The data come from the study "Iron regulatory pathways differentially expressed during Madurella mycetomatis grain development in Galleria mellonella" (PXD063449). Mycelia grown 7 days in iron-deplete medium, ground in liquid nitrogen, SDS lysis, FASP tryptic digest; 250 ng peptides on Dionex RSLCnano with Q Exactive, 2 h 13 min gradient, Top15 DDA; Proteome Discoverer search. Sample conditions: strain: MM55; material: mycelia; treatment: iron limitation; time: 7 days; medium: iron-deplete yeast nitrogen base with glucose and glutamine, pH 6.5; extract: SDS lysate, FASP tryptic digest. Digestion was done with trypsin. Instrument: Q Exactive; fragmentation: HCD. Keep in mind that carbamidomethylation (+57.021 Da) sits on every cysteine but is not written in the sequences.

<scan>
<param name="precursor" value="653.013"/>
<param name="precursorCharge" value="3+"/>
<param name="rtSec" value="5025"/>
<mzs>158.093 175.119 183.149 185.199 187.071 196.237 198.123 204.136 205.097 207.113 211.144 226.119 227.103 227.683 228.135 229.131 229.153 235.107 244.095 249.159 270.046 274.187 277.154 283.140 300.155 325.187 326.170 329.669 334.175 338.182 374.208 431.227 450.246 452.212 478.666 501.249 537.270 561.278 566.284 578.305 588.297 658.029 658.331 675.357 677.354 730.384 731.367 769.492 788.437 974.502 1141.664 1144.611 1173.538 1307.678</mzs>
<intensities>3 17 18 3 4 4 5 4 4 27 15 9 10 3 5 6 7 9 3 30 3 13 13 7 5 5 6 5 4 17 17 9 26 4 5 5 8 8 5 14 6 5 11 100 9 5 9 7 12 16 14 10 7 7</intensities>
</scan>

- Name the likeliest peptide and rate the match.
  YIYPLYGLGELPQGFAR
Assignment confidence: 99%

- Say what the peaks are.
  158.093: y1-NH3
175.119: y1
183.149: int. PL-CO
187.071: int. GE
198.123: int. PQ-CO
205.097: int. GF
211.144: int. PL
226.119: int. PQ
228.135: int. GLG
229.131: y2-NH3
249.159: a2
277.154: b2
283.140: int. PQG
300.155: int. LGE
329.669: y6-NH3²⁺
334.175: int. LYG
338.182: y6²⁺
374.208: int. IYP
431.227: int. PLYG
450.246: y4
501.249: int. PQGFA
537.270: b4
561.278: y5-NH3
578.305: y5
658.331: y6-NH3
675.357: y6
788.437: y7
974.502: y9
1144.611: y11
1307.678: y12

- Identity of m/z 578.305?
  The annotation at m/z 578.305 is y5, which stands for the last 5 residues (QGFAR), charge 1+.

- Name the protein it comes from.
  Rab GDP dissociation inhibitor (MMYC01_210451, A0A175VNN4), residues 236 to 252.

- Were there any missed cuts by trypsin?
  No site was missed.